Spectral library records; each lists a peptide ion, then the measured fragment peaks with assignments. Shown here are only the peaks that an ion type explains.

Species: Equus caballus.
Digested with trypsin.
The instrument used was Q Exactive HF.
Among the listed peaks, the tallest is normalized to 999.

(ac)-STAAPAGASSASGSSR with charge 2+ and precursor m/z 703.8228
112.087, 16 imm(R-NH3)
141.102, 117 int. AP-CO
145.097, 25 int. TA-CO
158.092, 30 y1-NH3
169.097, 109 int. AP
173.092, 54 int. TA
175.119, 136 y1
213.087, 416 b2-H2O
226.119, 98 int. PAG
231.097, 180 b2
240.134, 18 int. AAP
244.129, 20 int. TAA
262.151, 16 y2
274.139, 57 a3
284.124, 516 b3-H2O
297.155, 52 int. APAG
302.134, 491 b3
373.171, 62 b4
384.188, 21 int. PAGAS
406.204, 32 y4
493.236, 65 y5
508.741, 18 y12-H2O++
517.747, 52 y12++
564.274, 38 y6
651.306, 83 y7
720.328, 18 y8-H2O
738.337, 169 y8
809.374, 66 y9
848.385, 21 y10-H2O
866.396, 278 y10
919.423, 20 y11-H2O
937.433, 199 y11
1016.476, 71 y12-H2O
1034.486, 999 y12
1105.524, 71 y13
Match probability: 99%

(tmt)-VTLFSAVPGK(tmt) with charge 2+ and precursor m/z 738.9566
120.081, 140 imm(F)
171.113, 28 int. AV
197.128, 28 int. VP
230.170, 999 intact tag
301.243, 266 a1
329.238, 447 b1
376.275, 274 y1
430.286, 150 b2
433.297, 40 y2
513.323, 23 y3-NH3
515.375, 34 a3
530.350, 682 y3
543.371, 129 b3
629.418, 66 y4
662.445, 24 a4
690.438, 97 b4
700.456, 30 y5
777.470, 114 b5
787.488, 72 y6
820.512, 22 a6
830.497, 69 b6-H2O
848.508, 170 b6
919.581, 23 a7
934.555, 68 y7
947.576, 147 b7
1148.686, 48 y9
Match probability: 99%